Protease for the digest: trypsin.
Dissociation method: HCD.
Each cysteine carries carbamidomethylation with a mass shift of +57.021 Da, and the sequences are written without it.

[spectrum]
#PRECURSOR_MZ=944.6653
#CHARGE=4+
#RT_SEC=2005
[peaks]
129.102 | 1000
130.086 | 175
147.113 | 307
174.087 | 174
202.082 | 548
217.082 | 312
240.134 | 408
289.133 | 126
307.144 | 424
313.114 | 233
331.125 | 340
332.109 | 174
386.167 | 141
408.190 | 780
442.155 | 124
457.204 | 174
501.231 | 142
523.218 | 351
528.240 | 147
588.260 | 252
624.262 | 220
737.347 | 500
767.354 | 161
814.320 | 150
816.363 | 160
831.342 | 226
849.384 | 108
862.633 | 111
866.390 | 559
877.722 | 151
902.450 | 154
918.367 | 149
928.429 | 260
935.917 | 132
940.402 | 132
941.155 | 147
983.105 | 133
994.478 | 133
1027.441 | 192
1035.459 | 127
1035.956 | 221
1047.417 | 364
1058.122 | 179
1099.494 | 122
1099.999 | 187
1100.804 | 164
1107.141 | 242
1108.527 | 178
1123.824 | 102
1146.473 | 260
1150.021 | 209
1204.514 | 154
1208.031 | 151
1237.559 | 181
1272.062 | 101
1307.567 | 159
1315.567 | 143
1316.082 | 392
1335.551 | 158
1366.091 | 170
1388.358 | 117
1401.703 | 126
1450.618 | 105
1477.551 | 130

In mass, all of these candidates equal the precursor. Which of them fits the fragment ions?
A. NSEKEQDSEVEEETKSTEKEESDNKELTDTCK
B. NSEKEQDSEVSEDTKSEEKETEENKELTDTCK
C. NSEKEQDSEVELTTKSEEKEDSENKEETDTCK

B, peptide NSEKEQDSEVSEDTKSEEKETEENKELTDTCK.

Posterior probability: 99%
Marked peaks:
mz,ion
129.10,y(1)-H2O
130.09,y(1)-NH3
147.11,y(1)
174.09,a(2)
202.08,b(2)
217.08,internal-SE
289.13,y(2)-H2O
307.14,y(2)
313.11,b(3)-H2O
331.13,b(3)
332.11,internal-DSE
408.19,y(3)
501.23,internal-KEQD
523.22,y(4)
588.26,b(5)
624.26,y(5)
737.35,y(6)
814.32,b(7)-NH3
831.34,b(7)
866.39,y(7)
918.37,b(8)
940.40,precursor-NH3^4+
994.48,y(8)
1035.46,y(17)^2+
1035.96,y(17)^2+ 13C
1047.42,b(9)
1099.49,y(18)^2+
1100.00,y(18)^2+ 13C
1108.53,y(9)
1146.47,b(10)
1150.02,y(19)^2+
1237.56,y(10)
1272.06,y(21)^2+
1315.57,y(22)^2+
1450.62,y(12)-NH3